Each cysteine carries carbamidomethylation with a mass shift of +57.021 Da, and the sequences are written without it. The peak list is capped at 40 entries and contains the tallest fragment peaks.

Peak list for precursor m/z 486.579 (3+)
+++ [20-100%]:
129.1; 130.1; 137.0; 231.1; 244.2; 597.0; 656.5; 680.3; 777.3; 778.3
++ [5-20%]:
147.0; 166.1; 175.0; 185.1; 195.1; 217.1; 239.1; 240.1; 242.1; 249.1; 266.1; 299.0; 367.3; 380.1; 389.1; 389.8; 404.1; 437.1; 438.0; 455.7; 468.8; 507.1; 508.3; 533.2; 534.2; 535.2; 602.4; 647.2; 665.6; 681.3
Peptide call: KHTGEKPFECPK
Confidence: very high
Formula: C64H100N18O19S
Calculated monoisotopic mass: 1456.7133 Da
Protein match: Zinc finger and BTB domain-containing protein 48 (ZBTB48, P10074)
Protein positions: 312-323
Residues whose order the peaks leave open: K1-H2, T3-K6
Marked peaks: 129.1 -> y1-H2O | 147.0 -> y1 | 244.2 -> y2 | 249.1 -> b2-NH3 | 266.1 -> b2 | 389.1 -> y6(2+) | 389.8 -> b7(2+) | 404.1 -> y3 | 533.2 -> y4 | 597.0 -> y10(2+) | 647.2 -> b11-H2O(2+) | 656.5 -> b11(2+) | 680.3 -> y5 | 777.3 -> y6

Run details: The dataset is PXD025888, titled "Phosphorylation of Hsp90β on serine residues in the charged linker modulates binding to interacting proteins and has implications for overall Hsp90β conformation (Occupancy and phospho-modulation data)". The material is from Homo sapiens. Mass spectrometer used: Orbitrap Fusion. Fragments were measured at unit resolution, so match them within 0.5 m/z.